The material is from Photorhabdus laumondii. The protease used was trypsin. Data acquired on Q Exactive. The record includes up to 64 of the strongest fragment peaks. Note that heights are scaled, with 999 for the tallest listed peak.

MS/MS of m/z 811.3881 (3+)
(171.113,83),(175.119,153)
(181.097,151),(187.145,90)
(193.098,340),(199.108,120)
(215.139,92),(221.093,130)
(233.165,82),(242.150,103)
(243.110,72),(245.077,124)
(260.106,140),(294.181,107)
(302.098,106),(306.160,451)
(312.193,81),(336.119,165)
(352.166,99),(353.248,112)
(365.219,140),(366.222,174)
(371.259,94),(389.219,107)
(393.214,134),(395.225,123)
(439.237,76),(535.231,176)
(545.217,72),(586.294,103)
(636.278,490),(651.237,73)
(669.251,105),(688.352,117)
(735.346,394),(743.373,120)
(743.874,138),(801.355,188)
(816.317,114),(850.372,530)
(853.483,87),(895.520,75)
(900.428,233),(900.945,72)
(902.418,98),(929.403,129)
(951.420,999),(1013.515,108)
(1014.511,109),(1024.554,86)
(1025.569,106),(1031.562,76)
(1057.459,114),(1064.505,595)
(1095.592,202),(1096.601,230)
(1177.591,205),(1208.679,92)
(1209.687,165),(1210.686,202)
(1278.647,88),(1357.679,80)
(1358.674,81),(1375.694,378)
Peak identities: 171.113 [int(PT-CO)] | 175.119 [y1+] | 181.097 [int(PT-H2O)] | 187.145 [int(TI-CO)] | 193.098 [a2+] | 199.108 [int(PT)] | 215.139 [int(TI)] | 221.093 [b2+] | 242.150 [int(IQ)] | 245.077 [int(DE)] | 294.181 [int(PTI-H2O)] | 302.098 [int(DEG)] | 306.160 [y2+] | 312.193 [int(PTI)] | 336.119 [b3+] | 352.166 [int(GFF)] | 389.219 [int(FIQ)] | 535.231 [y4+] | 636.278 [y5+] | 651.237 [b6-H2O+] | 669.251 [b6+] | 688.352 [y12++] | 735.346 [y6+] | 743.373 [y13-H2O++] | 743.874 [y13-H2O++ 13C] | 816.317 [b7+] | 850.372 [y7+] | 929.403 [b8+] | 951.420 [y8+] | 1057.459 [b9+] | 1064.505 [y9+] | 1177.591 [y10+] | 1278.647 [y11+] | 1357.679 [y12-H2O+] | 1358.674 [y12-NH3+] | 1375.694 [y12+]
Suggested sequence: GYDEGFFIQPTIITDVTNDMR, firm
PTMs: none; Elemental formula: C108H162N26O36S; Theoretical neutral mass: 2431.1366 Da; Precursor error: +2.4 ppm; Bond coverage: 16 of 20; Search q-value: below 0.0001; Protein: Aldehyde dehydrogenase family protein (GPY51_05675, A0A6L9JKY3)